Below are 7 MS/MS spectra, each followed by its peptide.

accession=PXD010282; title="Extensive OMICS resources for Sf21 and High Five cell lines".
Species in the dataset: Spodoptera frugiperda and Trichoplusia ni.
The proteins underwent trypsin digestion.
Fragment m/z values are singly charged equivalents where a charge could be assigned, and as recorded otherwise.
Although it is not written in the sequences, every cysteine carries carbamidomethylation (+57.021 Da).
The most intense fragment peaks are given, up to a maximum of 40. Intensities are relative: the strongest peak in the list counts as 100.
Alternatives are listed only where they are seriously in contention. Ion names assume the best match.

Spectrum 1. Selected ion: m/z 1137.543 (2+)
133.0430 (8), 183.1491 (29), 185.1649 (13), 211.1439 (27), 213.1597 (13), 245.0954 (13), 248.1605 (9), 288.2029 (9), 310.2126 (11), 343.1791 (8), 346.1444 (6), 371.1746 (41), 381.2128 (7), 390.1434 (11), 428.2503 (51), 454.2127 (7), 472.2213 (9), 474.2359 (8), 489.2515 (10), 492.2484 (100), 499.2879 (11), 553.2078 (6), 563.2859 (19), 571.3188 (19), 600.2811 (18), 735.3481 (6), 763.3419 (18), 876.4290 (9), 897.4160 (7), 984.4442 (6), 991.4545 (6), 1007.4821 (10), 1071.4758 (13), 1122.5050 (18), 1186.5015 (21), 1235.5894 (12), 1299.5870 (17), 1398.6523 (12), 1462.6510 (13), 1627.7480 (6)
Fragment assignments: 492.25 is y4; 428.25 is y4-64; 371.17 is internal-PLC; 1186.50 is y11; 563.29 is y5; 763.34 is internal-PLCTQY; 1122.51 is y11-64; 600.28 is internal-PLCTQ; 1299.59 is y12; 1462.65 is y13; 1071.48 is y10; 213.16 is b2; 185.16 is a2; 1235.59 is y12-64; 1398.65 is y13-64; 310.21 is b3; 499.29 is y5-64; 390.14 is internal-CTQ; 1007.48 is y10-64; 248.16 is y2; 472.22 is internal-PLCT; 474.24 is y4-18; 133.04 is imm(C(cam)); 897.42 is y8; 346.14 is internal-PM[+15.9949]T; 553.21 is internal-CTQY; 984.44 is y9
Proposed peptide: VLPLCTQYIDSSGNYAPM[+15.9949]TK [99%]

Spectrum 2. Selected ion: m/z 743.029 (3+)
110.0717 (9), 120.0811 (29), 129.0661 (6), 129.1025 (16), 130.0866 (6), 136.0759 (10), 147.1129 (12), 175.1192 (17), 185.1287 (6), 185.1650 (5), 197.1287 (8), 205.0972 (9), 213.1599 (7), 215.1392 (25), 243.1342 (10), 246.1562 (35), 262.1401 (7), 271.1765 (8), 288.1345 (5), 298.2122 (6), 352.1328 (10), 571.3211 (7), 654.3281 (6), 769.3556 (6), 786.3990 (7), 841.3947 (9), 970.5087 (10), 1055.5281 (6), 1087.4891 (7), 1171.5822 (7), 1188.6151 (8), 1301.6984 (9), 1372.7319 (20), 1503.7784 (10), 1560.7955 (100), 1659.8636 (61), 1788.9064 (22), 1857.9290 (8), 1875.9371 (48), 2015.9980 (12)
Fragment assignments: 1560.80 is y14; 1659.86 is y15; 1875.94 is y17; 246.16 is y2; 120.08 is imm(F); 1788.91 is y16; 1372.73 is y12; 175.12 is y1; 2016.00 is y19-64; 1503.78 is y13; 970.51 is y8-17; 352.13 is b3; 136.08 is imm(Y); 205.10 is b2; 1301.70 is y11; 197.13 is internal-PV; 1857.93 is y17-18; 1188.62 is y10; 571.32 is y5; 1171.58 is y10-17; 185.13 is internal-AL; 288.13 is b3-64
Proposed peptide: FGM[+15.9949]SEVGMALSNPYRPVEAR [99%]

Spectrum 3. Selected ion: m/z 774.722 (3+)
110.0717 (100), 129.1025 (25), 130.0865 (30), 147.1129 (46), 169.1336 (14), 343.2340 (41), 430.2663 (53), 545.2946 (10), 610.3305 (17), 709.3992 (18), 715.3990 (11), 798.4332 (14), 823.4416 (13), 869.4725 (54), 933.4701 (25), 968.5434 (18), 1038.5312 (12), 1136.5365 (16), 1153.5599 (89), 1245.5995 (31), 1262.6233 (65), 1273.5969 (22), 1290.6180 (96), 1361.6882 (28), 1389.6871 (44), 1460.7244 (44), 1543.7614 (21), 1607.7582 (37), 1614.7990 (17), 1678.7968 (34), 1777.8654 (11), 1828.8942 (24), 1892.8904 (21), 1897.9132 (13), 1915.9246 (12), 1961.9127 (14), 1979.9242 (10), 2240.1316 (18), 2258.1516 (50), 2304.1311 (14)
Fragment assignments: 110.07 is imm(H); 1290.62 is b11; 1153.56 is b10; 1262.62 is a11; 869.47 is y9-64; 430.27 is y4; 147.11 is y1; 1389.69 is b12; 1460.72 is b13; 343.23 is y3; 1607.76 is b14; 1678.80 is b15; 130.09 is y1-17; 1361.69 is a12; 933.47 is y9; 129.10 is y1-18; 1828.89 is b17-64; 1273.60 is b11-17; 1543.76 is b14-64; 1892.89 is b17; 968.54 is y10-64; 709.40 is b6; 1614.80 is b15-64; 610.33 is b5; 1136.54 is b10-17; 798.43 is y8-64; 1961.91 is b18-18; 823.44 is b7; 1038.53 is b9; 1915.92 is b18-64; 715.40 is y7; 1777.87 is b16; 1979.92 is b18; 545.29 is y5
Proposed peptide: RPLNEVNTNDHVAM[+15.9949]AVDSPVK [99%]

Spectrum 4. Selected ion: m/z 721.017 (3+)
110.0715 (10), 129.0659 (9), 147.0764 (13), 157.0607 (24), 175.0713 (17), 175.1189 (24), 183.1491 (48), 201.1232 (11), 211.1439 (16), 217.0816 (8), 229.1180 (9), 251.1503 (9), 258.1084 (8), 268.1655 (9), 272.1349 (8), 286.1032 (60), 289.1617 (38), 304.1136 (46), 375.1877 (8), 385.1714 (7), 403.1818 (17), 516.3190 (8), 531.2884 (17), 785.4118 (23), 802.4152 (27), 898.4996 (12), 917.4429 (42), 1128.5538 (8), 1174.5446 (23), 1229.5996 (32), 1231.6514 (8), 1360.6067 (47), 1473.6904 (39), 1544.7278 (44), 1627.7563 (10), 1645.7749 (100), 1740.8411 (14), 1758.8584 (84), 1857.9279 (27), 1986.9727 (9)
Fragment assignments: 1645.77 is y15; 1758.86 is y16; 286.10 is b3-18; 1360.61 is y12; 304.11 is b3; 1544.73 is y14; 917.44 is y7; 1473.69 is y13; 289.16 is y2; 1857.93 is y17; 802.42 is y6; 175.12 is y1; 157.06 is b2-18; 1174.54 is y10; 175.07 is b2; 531.29 is y4; 403.18 is b4; 1740.84 is y16-18; 147.08 is a2; 201.12 is internal-EV-28; 1627.76 is y15-18; 1986.97 is y18; 229.12 is internal-EV; 272.13 is y2-17; 375.19 is a4; 258.11 is internal-GEA; 217.08 is internal-SE; 385.17 is b4-18
Proposed peptide: SSEVLTALGEAADDRDLENR [99%]

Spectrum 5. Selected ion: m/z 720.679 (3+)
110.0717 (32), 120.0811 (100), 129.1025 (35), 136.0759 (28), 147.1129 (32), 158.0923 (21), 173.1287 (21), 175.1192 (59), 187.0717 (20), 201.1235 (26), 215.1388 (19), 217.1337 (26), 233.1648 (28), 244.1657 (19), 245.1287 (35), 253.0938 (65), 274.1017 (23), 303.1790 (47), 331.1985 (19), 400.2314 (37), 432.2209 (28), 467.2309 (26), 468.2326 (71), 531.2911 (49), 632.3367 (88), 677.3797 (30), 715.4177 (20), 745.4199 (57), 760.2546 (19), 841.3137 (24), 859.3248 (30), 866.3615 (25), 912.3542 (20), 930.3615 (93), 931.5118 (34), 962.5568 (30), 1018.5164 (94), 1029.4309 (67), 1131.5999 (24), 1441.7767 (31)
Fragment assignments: 1018.52 is y9; 930.36 is b9; 632.34 is y5; 1029.43 is b10; 175.12 is y1; 745.42 is y6; 531.29 is y4; 303.18 is y2; 110.07 is imm(H); 859.32 is b8; 432.22 is y3; 201.12 is internal-LS; 866.36 is b9-64; 1131.60 is y10; 841.31 is b8-18; 274.10 is internal-SGE; 158.09 is y1-17; 173.13 is internal-LS-28; 912.35 is b9-18; 187.07 is internal-GE; 215.14 is internal-LT; 760.25 is b7
Proposed peptide: M[+15.9949]SEDGHSVAVLSGELTVEQR [99%]

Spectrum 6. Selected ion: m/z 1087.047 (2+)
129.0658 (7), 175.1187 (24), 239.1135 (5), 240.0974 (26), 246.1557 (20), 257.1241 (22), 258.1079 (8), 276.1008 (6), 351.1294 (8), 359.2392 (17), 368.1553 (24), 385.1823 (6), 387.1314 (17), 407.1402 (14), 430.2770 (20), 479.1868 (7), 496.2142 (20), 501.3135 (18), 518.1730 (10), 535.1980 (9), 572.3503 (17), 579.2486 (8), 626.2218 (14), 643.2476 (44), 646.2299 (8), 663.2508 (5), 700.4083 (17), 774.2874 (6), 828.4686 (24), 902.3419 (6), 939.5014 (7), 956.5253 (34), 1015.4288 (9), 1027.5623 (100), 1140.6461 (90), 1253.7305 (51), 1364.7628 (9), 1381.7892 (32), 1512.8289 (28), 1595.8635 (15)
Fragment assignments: 1027.56 is y10; 1140.65 is y11; 1253.73 is y12; 643.25 is b5-18; 956.53 is y9; 1381.79 is y13; 1512.83 is y14; 240.10 is b2-18; 368.16 is b3-18; 828.47 is y8; 175.12 is y1; 257.12 is internal-QQ; 496.21 is b4-18; 430.28 is y4; 246.16 is y2; 501.31 is y5; 359.24 is y3; 572.35 is y6; 700.41 is y7; 1595.86 is y15-64; 407.14 is internal-QM[+15.9949]M; 1364.76 is y13-17; 535.20 is internal-QQM[+15.9949]M; 1015.43 is b8-18; 258.11 is b2; 939.50 is y9-17; 385.18 is internal-QQQ; 276.10 is internal-QM[+15.9949]; 774.29 is b6-18; 902.34 is b7-18
Proposed peptide: EQQQM[+15.9949]MQIIAQQQAAALAR [99%]

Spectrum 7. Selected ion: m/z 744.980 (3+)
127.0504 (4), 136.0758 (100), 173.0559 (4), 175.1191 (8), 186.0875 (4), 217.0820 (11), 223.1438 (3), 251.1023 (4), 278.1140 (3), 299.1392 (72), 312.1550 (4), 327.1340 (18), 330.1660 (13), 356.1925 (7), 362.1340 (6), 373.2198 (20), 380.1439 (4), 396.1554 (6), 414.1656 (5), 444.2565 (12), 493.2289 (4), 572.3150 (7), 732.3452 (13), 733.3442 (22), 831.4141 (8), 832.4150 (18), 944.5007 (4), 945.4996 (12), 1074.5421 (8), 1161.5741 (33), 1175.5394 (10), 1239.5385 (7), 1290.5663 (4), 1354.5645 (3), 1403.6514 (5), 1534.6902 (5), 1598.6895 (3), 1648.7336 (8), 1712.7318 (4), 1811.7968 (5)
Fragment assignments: 136.08 is imm(Y); 330.17 is internal-LDT; 1175.54 is y10-64; 1648.73 is y14-64; 175.12 is y1; 1239.54 is y10; 1534.69 is y13-64; 1403.65 is y12-64; 1811.80 is y15-64; 312.16 is internal-LDT-18; 1290.57 is y11-64; 173.06 is b2; 1712.73 is y14; 1598.69 is y13; 1354.56 is y11
Proposed peptide: GDANYNMLDTSGVCCM[+15.9949]RPR [90%]